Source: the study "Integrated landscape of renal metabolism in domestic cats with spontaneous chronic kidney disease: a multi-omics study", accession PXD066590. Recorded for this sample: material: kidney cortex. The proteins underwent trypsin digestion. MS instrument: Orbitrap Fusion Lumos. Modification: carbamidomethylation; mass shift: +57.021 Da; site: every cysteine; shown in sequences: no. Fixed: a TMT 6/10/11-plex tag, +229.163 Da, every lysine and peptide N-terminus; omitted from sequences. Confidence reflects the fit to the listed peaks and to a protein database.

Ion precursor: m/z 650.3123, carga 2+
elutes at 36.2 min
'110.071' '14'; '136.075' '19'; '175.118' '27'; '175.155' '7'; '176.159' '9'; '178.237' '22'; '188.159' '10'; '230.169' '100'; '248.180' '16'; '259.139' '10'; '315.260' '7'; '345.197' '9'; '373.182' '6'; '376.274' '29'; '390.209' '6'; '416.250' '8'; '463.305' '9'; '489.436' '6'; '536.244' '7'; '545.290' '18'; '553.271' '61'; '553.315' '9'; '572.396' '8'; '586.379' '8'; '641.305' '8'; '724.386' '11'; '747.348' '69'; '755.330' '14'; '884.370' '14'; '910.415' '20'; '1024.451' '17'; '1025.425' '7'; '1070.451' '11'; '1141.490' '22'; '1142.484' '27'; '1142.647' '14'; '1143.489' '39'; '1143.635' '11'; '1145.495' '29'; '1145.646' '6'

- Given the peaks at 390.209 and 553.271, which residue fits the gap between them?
  Peak-to-peak difference 163.062; matches tyrosine (Y), residue mass 163.063.

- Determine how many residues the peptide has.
  Residues: 8.

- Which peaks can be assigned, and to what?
  y1 (175.118); y3 (390.209); y4 (553.271); y6 (755.330); y7 (884.370); b1 (416.250); b2 (545.290); b4 (747.348); b5 (910.415); b6 (1024.451); y2-NH3 (259.139); y3-NH3 (373.182); y4-NH3 (536.244); parent-H2O^2 (641.305); Imm-Y (136.075); whole tag (230.169)

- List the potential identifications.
  #1 WESDYNTR (confidence 0.99)

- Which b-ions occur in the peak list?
  b1, b2, b4, b5 and b6.